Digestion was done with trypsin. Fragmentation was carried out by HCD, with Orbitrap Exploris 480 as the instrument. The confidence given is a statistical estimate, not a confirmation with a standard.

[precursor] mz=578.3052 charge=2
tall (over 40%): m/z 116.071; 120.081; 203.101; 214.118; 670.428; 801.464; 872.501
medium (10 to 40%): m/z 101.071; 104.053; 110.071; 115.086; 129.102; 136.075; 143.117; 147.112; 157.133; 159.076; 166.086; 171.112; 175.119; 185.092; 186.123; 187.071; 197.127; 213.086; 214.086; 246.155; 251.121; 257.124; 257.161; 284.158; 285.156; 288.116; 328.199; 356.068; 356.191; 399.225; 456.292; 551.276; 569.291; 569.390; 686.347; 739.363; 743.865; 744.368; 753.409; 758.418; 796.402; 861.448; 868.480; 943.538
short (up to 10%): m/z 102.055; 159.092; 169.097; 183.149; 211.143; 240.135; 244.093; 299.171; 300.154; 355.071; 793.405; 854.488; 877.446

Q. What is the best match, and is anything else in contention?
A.
  GETPALTSPVSP, 0.90

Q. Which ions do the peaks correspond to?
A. y1 (116.071); y2 (203.101); y4 (399.225); y9 (868.480); b2 (187.071); b3 (288.116); b6 (569.291); y2-H2O (185.092); y3-H2O (284.158); y8-H2O (753.409); b6-H2O (551.276); b8-H2O (739.363); a2 (159.076); imm(E) (102.055)
Apparently also in the isolation window: GGVAAMTLPIAR (2+), giving y1 (175.119); b3 (214.118); y2 (246.155); b4 (285.156); b5 (356.191); y4 (456.292); y7 (801.464); y8 (872.501); y9 (943.538)